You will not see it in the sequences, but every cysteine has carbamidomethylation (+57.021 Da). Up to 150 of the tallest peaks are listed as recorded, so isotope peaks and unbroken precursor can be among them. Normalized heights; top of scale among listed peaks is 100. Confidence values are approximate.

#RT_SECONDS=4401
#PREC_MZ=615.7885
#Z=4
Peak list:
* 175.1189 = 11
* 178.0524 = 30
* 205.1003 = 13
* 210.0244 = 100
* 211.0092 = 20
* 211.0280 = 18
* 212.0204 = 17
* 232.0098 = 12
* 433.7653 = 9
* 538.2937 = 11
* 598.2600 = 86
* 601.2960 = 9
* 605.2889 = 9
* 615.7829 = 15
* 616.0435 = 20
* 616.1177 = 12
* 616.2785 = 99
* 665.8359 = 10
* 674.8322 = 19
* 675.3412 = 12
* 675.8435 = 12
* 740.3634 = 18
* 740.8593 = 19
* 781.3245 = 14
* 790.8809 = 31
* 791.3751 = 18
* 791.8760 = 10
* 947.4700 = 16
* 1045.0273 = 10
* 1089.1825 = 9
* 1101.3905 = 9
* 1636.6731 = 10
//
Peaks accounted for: {"175.1189": "y1+ +R", "947.4700": "y7+", "538.2937": "y8++ +K", "674.8322": "y11++ +DSA", "740.3634": "y12++ +M", "790.8809": "y13++ +T", "781.3245": "b8+", "665.8359": "y11-H2O++", "740.8593": "y12++ 13C"}
Potential peptides: {"YGLM[+15.9949]GGEGVTMDSAKMQQQKER": "high, 90%"}
Modifications: oxidation on M4 | Elemental formula: C100H166N30O36S3 | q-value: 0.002 | Measured neutral mass: 2459.125 Da

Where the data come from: The study's record names Leishmania tarentolae and Trypanosoma cruzi cruzi. Protease: trypsin. Analysis was carried out on Q Exactive.